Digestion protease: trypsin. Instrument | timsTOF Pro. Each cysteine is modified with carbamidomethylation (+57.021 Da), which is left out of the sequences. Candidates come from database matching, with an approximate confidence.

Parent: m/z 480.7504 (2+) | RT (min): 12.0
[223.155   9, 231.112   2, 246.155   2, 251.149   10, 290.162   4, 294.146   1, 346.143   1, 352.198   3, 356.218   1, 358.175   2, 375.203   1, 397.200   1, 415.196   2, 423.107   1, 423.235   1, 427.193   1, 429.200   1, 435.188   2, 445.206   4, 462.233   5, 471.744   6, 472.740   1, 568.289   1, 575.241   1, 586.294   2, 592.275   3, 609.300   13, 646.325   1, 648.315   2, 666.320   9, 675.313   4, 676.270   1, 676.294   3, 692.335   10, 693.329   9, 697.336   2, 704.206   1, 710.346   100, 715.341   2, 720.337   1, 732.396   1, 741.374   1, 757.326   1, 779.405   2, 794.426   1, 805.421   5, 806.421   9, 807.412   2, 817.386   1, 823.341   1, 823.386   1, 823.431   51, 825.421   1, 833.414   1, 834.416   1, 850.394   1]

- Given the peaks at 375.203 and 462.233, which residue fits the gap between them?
  Difference 87.030, in line with serine (S) (residue mass 87.032).

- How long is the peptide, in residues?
  8 residues in total.

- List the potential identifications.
  HLTFSEAR 0.99

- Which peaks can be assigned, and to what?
  710.346 y6, 823.431 y7, 609.300 y5, 251.149 b2, 692.335 y6-H2O, 693.329 y6-NH3, 223.155 a2, 471.744 p-H2O++, 462.233 y4, 805.421 y7-H2O, 445.206 y4-NH3, 592.275 y5-NH3, 352.198 b3, 435.188 internal FSEA, 715.341 b6, 358.175 b6++, 586.294 b5, 246.155 y2, 697.336 b6-H2O, 568.289 b5-H2O, 375.203 y3

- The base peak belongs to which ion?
  The peak at m/z 710.346 is the ion y6, which here means the last 6 residues (TFSEAR), charge 1+.

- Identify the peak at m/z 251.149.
  At m/z 251.149 the ion is b2, which denotes the first 2 residues (HL), charge 1+.

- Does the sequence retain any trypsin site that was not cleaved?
  None present.